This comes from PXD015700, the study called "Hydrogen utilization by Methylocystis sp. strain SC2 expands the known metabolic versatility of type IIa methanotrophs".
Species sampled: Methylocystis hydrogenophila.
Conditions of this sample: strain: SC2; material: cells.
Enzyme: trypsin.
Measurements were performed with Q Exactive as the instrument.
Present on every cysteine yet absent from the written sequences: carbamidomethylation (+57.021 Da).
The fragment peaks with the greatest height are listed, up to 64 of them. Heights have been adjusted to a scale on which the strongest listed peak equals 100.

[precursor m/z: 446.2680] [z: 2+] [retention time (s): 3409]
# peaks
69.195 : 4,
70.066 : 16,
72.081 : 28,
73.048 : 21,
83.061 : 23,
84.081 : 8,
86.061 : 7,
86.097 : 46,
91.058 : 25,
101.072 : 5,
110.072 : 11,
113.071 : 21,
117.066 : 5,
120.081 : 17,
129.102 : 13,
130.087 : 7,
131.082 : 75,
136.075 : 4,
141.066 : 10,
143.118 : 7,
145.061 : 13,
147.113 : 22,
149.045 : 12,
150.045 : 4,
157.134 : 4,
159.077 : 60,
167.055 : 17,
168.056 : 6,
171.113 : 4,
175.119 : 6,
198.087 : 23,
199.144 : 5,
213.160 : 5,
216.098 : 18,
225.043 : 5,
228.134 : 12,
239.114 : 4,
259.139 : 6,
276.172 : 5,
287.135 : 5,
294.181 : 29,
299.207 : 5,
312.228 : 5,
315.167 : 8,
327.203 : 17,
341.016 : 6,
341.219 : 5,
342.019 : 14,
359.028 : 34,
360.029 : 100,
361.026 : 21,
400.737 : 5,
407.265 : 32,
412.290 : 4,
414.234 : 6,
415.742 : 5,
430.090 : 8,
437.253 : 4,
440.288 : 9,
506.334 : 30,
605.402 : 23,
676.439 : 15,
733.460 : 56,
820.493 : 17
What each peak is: 147.113 -> y1, 294.181 -> y2, 407.265 -> y3, 506.334 -> y4, 605.402 -> y5, 676.439 -> y6, 733.460 -> y7, 820.493 -> y8, 159.077 -> b2, 216.098 -> b3, 287.135 -> b4, 129.102 -> y1-H2O, 130.087 -> y1-NH3, 276.172 -> y2-H2O, 141.066 -> b2-H2O, 198.087 -> b3-H2O, 131.082 -> a2, 259.139 -> a4, 117.066 -> internal SG-CO, 143.118 -> internal AV-CO, 145.061 -> internal SG, 171.113 -> internal AV, 199.144 -> internal VV, 213.160 -> internal VL, 228.134 -> internal GAV, 312.228 -> internal VVL, 315.167 -> internal SGAV, 327.203 -> internal GAVV, 72.081 -> Imm-V, 84.081 -> Imm-K-NH3, 86.097 -> Imm-L/I, 120.081 -> Imm-F
Putative peptide: ASGAVVLFK (almost certain)
PTMs: none
Chemical formula: C42H70N10O11
Calculated monoisotopic mass: 890.5226 Da
Mass error: -1.2 ppm
Bond coverage: 8 of 8
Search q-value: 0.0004
Protein match: Bifunctional NAD(P)H-hydrate repair enzyme (nnrD, A0A3G8M5Z7)
Precursor neutral mass: 890.521 Da
Order not shown by the fragments: none